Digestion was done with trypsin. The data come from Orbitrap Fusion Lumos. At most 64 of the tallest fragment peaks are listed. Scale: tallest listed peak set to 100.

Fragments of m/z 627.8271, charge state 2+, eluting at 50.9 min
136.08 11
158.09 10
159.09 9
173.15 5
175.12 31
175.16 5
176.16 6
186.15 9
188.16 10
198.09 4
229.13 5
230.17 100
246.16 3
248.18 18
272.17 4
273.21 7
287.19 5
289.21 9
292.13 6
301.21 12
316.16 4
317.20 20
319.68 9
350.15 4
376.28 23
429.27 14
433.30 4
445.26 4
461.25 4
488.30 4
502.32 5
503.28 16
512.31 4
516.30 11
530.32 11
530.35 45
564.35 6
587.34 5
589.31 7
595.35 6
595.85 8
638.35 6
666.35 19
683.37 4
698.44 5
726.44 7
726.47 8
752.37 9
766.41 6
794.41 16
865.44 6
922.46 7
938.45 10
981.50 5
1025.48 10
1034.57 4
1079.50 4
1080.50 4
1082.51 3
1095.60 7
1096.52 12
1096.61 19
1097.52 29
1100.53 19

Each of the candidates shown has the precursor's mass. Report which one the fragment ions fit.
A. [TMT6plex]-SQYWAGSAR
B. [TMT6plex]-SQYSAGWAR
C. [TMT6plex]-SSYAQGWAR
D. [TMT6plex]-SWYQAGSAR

D, that is, [TMT6plex]-SWYQAGSAR. Matching the b and y ions to the spectrum gives 9 for A, 6 for B, 5 for C and 12 for D.

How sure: 99%
Peak identities: y1 = 175.12, y2 = 246.16, y5 = 461.25, y6 = 589.31, y7 = 752.37, y8 = 938.45, b1 = 317.20, b2 = 503.28, b3 = 666.35, b4 = 794.41, b5 = 865.44, b6 = 922.46, y1-17 = 158.09, y2-17 = 229.13, y3-17 = 316.16, a1 = 289.21, a3 = 638.35, a4 = 766.41, immonium Y = 136.08, immonium W = 159.09, whole tag = 230.17